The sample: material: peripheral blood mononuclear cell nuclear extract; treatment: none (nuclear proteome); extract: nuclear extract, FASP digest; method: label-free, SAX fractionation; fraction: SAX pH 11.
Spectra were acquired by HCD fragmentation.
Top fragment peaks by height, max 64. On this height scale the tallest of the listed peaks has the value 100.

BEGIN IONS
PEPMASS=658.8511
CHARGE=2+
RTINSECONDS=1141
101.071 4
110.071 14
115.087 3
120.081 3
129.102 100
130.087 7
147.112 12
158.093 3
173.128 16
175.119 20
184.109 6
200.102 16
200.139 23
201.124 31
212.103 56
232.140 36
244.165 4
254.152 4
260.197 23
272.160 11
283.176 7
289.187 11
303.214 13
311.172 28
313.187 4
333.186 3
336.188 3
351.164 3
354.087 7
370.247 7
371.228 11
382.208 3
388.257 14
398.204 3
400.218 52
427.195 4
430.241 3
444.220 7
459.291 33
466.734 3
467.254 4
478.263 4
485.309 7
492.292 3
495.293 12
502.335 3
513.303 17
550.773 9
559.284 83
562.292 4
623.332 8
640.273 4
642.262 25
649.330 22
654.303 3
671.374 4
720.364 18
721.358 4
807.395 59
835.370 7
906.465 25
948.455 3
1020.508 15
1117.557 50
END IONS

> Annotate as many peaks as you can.
y11²⁺ = 559.28, y8 = 807.40, y11 = 1117.56, PNV internal = 311.17, y9 = 906.47, b2 = 200.14, y6 = 649.33, y1 = 175.12, y7 = 720.36, y10 = 1020.51, y11-NH3²⁺ = 550.77, y12²⁺ = 623.33, y4-NH3 = 444.22, imm Q = 101.07, y5 = 562.29, PNVS internal = 398.20, y1-NH3 = 158.09, b5-H2O = 492.29, y3 = 333.19

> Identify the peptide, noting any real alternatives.
AKPNVSASTQASR
Probability: 99%
Runners-up: none

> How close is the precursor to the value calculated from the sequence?
The expected m/z is 658.8495, making the error +2.4 ppm.